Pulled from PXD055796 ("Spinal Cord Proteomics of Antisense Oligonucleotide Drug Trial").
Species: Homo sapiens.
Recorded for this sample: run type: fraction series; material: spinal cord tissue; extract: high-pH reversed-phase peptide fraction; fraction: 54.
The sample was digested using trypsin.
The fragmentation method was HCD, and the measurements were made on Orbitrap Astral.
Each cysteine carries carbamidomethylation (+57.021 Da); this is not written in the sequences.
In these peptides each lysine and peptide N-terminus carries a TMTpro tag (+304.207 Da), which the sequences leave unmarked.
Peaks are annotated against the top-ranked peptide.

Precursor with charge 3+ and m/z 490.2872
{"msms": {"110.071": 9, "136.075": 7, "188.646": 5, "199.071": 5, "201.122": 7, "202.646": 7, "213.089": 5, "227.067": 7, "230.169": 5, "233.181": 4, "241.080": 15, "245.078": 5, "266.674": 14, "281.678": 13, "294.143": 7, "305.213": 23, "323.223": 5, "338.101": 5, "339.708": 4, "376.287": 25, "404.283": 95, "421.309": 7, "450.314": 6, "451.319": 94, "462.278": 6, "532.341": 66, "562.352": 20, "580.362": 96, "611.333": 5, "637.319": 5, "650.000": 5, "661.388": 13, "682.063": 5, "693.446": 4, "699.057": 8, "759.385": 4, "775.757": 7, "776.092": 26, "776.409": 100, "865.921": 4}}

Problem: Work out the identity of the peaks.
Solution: 451.319 is y1, 580.362 is y2, 693.446 is y3, 404.283 is b1, 532.341 is b3, 661.388 is b4, 776.409 is b5, 562.352 is y2-H2O, 281.678 is y2-H2O²⁺, 376.287 is a1, 227.067 is int. ED-H2O, 245.078 is int. ED, 305.213 is intact tag

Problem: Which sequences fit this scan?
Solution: VGAEDIEK 99%

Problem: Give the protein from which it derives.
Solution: Tumor necrosis factor receptor superfamily member 11B (TNFRSF11B, O00300), residues 307 to 314.

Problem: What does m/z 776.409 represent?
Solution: m/z 776.409 is labelled b5, which refers to the first 5 residues (VGAED), charge 1+.